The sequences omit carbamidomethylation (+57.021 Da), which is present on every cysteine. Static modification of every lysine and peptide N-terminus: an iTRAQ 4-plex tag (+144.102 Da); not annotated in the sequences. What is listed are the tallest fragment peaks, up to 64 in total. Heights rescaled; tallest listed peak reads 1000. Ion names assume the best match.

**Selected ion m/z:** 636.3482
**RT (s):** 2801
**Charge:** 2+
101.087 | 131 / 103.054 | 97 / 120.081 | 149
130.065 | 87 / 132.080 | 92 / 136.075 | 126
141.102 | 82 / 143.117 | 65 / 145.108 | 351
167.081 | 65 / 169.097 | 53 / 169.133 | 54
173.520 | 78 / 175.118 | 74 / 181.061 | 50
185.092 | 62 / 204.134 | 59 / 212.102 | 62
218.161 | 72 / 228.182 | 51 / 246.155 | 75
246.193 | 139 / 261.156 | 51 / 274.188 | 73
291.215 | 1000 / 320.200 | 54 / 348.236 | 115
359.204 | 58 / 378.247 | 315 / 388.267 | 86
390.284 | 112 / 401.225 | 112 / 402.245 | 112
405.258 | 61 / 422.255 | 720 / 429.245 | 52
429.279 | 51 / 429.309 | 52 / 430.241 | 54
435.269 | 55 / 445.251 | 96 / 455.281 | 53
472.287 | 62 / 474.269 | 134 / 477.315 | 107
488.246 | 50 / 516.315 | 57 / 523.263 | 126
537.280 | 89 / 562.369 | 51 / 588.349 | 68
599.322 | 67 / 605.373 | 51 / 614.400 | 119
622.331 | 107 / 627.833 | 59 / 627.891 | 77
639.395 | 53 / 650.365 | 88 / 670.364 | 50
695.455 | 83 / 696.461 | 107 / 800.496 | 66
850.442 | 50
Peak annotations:
| m/z | ion |
|---|---|
| 291.215 | y1 |
| 422.255 | y2 |
| 145.108 | intact tag |
| 523.263 | b3 |
| 136.075 | imm Y |
| 622.331 | b4 |
| 537.280 | y3 |
| 650.365 | y4 |
| 246.155 | b1 |
| 274.188 | y1-NH3 |
| 218.161 | a1 |
| 627.833 | parent-NH3++ |
| 850.442 | b6 |
What it could be:
- TYNVLDMK (confidence 0.99)
Modifications: only the fixed ones
Theoretical neutral mass: 1270.6835 Da
Intensity explained: 41%
Backbone bonds with an ion: 6 of 7
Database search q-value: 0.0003
Residues whose order the peaks leave open: Y2-N3

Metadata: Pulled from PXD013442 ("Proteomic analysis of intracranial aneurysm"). The biological source of the sample is Homo sapiens. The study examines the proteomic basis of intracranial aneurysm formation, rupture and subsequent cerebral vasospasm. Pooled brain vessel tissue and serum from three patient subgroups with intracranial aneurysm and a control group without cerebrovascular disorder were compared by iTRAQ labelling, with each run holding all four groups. The sample: material: brain vessel tissue; groups in itraq mix: control and three intracranial aneurysm subgroups (pooled). Proteolysis was carried out with trypsin. Acquisition details: instrument LTQ Orbitrap, fragmentation HCD.